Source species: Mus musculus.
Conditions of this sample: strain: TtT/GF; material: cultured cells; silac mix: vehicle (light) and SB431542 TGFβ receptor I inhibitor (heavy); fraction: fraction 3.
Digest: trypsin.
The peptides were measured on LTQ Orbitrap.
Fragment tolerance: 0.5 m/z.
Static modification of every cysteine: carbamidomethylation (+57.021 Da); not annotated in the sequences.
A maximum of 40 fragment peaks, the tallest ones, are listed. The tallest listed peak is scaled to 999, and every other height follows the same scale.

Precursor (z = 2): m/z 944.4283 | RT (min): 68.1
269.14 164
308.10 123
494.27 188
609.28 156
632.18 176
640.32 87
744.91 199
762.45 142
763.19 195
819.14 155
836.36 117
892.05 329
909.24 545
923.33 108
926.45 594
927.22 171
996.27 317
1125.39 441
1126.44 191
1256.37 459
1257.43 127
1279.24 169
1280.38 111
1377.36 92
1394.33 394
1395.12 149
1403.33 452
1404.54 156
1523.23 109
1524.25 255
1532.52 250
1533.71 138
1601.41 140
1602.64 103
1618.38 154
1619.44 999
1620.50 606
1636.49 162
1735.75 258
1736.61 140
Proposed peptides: {"HMSEFMECNLDELVK(+6.02)": "99%"}
PTMs: a heavy SILAC label on K15 | Calculated mass: 1886.8308 Da | Precursor error: +5.9 ppm | Protein match: Proteasome subunit alpha type-1 (Psma1, Q9R1P4) | Organism: Mus musculus | Observed mass: 1886.842 Da | Order not fixed by the main ion series: H1-M2, N9-L10
Ion assignments:
269.14 164 b2
308.10 123 ?
494.27 188 y4
609.28 156 y5
632.18 176 b5
640.32 87 b10^2
744.91 199 ?
762.45 142 b12^2
763.19 195 b6
819.14 155 ?
836.36 117 y7
892.05 329 b7
909.24 545 ?
923.33 108 ?
926.45 594 ?
927.22 171 ?
996.27 317 y8
1125.39 441 y9
1126.44 191 y9 13C
1256.37 459 y10
1257.43 127 y10 13C
1279.24 169 b10
1280.38 111 b10 13C
1377.36 92 b11-NH3
1394.33 394 b11
1395.12 149 ?
1403.33 452 y11
1404.54 156 ?
1523.23 109 b12
1524.25 255 ?
1532.52 250 y12
1533.71 138 y12 13C
1601.41 140 ?
1602.64 103 ?
1618.38 154 b13-H2O
1619.44 999 y13
1620.50 606 y13 13C
1636.49 162 b13
1735.75 258 b14
1736.61 140 b14 13C